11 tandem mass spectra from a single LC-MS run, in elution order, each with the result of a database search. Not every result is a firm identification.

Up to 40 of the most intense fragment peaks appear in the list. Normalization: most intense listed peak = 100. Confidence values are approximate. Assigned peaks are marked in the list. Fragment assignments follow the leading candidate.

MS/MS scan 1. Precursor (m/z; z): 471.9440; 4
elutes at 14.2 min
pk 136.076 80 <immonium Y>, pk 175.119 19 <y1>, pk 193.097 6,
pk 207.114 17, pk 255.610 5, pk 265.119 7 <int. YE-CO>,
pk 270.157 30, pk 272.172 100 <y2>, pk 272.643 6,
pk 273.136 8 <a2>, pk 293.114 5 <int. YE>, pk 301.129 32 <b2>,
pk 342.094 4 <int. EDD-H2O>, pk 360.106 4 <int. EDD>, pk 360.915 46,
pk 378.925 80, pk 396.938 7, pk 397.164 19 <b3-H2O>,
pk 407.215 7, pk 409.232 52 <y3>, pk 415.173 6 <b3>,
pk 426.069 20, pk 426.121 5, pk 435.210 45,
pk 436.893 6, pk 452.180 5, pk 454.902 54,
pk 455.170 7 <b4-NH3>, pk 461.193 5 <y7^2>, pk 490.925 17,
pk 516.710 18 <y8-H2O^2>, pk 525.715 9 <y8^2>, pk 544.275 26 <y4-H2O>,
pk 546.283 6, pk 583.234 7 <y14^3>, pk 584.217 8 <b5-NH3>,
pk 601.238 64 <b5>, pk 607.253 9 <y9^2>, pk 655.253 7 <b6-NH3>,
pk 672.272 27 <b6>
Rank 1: HYNGEAYEDDEH(ox)HPR (likely, 65%)

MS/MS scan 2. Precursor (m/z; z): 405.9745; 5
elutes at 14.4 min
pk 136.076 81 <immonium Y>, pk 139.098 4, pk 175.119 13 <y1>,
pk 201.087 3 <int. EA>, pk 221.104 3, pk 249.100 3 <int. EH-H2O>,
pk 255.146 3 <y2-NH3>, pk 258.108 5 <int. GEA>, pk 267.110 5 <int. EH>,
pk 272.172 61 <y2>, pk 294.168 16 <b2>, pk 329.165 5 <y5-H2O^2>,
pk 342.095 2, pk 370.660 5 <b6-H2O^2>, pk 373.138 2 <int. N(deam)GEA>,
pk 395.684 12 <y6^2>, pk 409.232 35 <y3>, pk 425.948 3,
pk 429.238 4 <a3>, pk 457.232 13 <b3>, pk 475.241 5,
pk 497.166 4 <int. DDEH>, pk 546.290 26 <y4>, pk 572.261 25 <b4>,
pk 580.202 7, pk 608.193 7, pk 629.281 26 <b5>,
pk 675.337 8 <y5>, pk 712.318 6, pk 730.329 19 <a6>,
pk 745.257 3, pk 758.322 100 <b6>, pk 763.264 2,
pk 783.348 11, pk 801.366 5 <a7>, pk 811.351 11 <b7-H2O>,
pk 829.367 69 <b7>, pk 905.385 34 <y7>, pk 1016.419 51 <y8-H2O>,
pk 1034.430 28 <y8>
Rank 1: RHYN(deam)GEAYEDDEHHPR (confident, 99%)
Modified residues: deamidation on N4 | Mass error: -0.0 ppm

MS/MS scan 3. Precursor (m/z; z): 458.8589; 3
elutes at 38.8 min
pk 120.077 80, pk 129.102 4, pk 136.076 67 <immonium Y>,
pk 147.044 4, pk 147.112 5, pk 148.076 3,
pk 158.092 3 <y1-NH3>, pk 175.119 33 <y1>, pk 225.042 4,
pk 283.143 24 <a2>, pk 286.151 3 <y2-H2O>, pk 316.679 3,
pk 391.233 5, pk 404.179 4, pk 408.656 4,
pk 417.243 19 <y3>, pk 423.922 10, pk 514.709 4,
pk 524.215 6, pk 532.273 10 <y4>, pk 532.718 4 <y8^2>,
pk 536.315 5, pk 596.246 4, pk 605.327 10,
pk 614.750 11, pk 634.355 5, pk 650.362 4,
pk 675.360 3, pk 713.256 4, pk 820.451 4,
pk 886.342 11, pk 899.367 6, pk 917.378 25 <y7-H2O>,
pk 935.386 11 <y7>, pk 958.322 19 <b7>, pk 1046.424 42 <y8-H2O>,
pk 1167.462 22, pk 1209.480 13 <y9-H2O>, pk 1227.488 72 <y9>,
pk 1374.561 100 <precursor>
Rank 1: FYEEVHDLER and a calcium ion in place of two protons (+37.947 Da), position not fixed by the fragments (probable, 90%)

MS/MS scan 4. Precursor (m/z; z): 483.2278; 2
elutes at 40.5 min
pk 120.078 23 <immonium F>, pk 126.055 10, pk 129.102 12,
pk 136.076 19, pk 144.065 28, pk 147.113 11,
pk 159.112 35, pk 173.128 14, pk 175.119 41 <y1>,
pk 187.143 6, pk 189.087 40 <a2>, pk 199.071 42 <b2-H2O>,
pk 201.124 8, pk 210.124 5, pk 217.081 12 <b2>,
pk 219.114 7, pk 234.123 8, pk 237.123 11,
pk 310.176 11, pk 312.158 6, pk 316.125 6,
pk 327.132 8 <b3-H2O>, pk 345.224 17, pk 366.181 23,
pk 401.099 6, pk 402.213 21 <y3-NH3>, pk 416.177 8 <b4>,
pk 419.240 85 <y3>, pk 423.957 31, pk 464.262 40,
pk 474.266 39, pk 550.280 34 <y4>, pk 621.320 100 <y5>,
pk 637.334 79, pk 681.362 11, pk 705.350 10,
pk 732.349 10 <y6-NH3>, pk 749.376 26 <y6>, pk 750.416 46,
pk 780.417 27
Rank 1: DTQAMPFR (confident, 99%)
Modified residues: none | Mass error: -2.7 ppm

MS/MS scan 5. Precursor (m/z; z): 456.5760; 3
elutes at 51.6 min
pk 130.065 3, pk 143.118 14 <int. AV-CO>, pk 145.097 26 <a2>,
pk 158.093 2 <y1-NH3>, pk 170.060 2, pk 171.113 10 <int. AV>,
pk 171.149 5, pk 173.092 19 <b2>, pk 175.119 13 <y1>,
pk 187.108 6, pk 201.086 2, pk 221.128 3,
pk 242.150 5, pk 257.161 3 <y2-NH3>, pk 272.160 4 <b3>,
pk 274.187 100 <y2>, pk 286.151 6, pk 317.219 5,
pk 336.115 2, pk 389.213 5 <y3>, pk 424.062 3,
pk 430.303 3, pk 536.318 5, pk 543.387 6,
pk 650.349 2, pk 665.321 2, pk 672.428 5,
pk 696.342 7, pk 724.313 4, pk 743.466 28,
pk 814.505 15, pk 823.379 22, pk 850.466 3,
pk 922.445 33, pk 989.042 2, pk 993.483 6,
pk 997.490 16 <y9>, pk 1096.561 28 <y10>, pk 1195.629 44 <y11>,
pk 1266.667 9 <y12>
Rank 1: TAVVVGTITDDVR and a sodium ion in place of a proton (+21.982 Da), position not fixed by the fragments (probable, 90%)

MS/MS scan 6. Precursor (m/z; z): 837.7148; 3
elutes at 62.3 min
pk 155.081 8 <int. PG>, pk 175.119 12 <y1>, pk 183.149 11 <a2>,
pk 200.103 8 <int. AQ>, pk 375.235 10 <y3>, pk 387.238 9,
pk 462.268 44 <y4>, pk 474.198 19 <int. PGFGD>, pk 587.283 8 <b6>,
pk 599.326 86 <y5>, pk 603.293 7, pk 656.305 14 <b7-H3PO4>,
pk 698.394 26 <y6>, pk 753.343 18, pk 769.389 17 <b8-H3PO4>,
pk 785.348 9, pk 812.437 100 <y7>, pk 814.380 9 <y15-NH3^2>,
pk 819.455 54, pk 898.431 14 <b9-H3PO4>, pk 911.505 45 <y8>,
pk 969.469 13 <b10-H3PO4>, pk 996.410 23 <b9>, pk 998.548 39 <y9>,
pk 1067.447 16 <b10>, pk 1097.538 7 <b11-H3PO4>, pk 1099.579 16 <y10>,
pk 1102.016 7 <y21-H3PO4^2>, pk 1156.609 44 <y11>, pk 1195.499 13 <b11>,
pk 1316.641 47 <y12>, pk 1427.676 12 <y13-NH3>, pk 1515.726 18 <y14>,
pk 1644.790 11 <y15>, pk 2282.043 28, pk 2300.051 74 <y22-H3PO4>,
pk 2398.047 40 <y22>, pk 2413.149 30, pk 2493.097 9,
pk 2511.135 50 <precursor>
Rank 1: LPGFGDS(ph)IEAQC(cam)GTSVNVHSSLR (confident, 98%)
Modified residues: phosphorylation on S7 and carbamidomethylation on C12 | Mass error: -1.4 ppm

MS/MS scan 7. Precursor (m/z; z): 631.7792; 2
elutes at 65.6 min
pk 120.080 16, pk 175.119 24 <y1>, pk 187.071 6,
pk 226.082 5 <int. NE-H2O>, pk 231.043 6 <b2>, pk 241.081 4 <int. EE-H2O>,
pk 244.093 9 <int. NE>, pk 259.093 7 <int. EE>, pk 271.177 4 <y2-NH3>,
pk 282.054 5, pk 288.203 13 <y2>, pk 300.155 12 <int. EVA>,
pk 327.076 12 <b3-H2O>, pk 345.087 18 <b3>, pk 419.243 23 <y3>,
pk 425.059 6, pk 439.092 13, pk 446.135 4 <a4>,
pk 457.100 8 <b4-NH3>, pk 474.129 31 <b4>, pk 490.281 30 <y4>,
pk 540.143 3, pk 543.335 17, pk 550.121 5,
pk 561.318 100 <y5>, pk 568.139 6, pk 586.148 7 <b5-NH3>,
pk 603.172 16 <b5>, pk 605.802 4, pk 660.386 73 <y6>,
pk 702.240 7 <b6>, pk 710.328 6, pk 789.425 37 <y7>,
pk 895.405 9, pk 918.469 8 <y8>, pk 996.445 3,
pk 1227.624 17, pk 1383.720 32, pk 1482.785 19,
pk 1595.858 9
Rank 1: C(pyrocam)SNEEVAAMIR (likely, 75%)

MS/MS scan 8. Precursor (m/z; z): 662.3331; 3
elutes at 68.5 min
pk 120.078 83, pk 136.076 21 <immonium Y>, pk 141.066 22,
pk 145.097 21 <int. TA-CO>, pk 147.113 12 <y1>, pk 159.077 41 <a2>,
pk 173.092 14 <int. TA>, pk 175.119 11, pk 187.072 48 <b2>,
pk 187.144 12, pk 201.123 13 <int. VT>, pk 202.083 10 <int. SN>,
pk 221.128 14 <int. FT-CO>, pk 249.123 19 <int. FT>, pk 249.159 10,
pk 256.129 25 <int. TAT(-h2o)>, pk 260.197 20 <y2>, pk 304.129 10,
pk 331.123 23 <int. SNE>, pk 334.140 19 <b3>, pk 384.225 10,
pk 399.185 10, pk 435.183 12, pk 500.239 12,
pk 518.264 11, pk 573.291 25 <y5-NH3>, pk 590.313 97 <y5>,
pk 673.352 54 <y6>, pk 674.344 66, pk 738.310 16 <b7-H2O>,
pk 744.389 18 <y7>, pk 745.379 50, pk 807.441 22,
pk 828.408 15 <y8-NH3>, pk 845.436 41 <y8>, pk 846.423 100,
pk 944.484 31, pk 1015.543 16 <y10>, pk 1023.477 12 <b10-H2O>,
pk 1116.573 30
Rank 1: GEFTGTYITAVTAT(-h2o)SNEIK (probable, 90%)
Modified residues: dehydration on T14 | Mass error: -0.7 ppm

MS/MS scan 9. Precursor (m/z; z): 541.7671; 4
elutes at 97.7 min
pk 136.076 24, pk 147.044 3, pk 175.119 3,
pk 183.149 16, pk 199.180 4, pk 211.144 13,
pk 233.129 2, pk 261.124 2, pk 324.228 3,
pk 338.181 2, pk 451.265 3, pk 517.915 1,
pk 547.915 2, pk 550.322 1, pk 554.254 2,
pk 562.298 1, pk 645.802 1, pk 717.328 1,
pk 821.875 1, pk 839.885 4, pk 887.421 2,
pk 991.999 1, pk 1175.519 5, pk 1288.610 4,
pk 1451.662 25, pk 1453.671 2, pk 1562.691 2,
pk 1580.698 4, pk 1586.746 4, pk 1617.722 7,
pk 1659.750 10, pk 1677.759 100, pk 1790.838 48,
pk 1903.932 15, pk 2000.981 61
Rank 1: no confident match

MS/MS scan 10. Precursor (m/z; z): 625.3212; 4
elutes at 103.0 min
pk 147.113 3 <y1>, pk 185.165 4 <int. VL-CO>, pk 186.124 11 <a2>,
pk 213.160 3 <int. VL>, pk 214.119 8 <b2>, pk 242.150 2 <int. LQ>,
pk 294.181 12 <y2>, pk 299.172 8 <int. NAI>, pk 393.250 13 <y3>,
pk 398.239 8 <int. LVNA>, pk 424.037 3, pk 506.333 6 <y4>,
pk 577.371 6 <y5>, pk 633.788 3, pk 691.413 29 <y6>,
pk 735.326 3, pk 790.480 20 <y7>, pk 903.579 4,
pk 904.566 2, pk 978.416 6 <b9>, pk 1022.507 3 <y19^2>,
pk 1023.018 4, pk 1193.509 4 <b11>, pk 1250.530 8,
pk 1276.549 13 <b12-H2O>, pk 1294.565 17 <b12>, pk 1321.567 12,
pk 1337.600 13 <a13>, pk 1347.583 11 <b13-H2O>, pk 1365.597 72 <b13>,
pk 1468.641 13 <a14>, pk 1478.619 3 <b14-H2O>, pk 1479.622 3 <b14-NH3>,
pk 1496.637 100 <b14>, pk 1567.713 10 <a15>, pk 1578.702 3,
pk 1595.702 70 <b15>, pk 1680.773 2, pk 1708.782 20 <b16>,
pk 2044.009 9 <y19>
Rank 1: NVLQPSSVDSQTAMVLVNAIVFK + a calcium ion in place of two protons (+37.947 Da) (site open) (probable, 90%)

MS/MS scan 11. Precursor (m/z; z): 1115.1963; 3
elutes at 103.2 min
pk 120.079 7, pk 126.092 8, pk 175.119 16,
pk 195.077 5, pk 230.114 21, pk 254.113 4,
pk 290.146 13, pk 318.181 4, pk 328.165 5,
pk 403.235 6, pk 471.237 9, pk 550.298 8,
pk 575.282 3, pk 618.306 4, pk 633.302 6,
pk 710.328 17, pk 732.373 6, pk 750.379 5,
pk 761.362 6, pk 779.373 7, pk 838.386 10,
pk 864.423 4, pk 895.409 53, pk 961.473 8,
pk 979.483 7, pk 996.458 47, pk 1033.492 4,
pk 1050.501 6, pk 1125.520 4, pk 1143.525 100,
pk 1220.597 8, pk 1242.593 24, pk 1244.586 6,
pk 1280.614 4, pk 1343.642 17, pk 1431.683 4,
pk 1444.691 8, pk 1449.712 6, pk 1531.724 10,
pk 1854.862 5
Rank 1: none found

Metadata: Species in the dataset: Homo sapiens and Mus musculus. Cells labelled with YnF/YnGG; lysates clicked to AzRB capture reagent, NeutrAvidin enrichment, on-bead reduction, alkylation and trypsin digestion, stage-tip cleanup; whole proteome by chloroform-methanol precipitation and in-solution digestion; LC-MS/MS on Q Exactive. Digested with trypsin. MS used: Q Exactive.